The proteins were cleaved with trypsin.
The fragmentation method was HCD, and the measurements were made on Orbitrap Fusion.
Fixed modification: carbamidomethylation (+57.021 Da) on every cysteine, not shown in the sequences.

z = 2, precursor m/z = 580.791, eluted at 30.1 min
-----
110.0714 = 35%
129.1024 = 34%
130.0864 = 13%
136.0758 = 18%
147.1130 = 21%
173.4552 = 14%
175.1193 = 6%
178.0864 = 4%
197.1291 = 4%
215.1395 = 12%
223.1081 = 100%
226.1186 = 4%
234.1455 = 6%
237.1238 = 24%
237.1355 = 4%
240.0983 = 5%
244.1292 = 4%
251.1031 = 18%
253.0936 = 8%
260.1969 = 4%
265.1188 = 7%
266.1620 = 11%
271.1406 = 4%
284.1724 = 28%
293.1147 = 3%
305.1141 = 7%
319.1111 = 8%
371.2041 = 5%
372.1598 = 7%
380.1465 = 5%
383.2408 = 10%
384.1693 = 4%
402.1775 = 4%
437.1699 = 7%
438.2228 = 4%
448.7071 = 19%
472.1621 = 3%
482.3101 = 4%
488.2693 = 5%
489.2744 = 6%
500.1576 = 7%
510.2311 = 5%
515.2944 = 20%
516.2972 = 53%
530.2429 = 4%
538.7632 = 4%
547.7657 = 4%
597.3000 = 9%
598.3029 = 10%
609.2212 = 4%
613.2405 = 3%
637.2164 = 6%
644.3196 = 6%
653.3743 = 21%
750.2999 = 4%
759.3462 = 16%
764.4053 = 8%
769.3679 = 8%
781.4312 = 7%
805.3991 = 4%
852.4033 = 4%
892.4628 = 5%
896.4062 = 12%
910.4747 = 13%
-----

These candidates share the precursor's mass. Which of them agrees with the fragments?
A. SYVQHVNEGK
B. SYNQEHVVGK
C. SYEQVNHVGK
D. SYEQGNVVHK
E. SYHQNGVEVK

SYEQGNVVHK, listed as D. Match counts for b and y ions: 3 for A, 3 for B, 6 for C, 9 for D and 4 for E.

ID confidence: 0.99
Peak annotations:
m/z 147.1130: y1
m/z 284.1724: y2
m/z 383.2408: y3
m/z 482.3101: y4
m/z 653.3743: y6
m/z 781.4312: y7
m/z 910.4747: y8
m/z 251.1031: b2
m/z 380.1465: b3
m/z 129.1024: y1-H2O
m/z 130.0864: y1-NH3
m/z 266.1620: y2-H2O
m/z 764.4053: y7-NH3
m/z 892.4628: y8-H2O
m/z 223.1081: a2
m/z 237.1355: VH internal
m/z 265.1188: YE-CO internal
m/z 271.1406: GNV internal
m/z 293.1147: YE internal
m/z 110.0714: imm(H)
m/z 136.0758: imm(Y)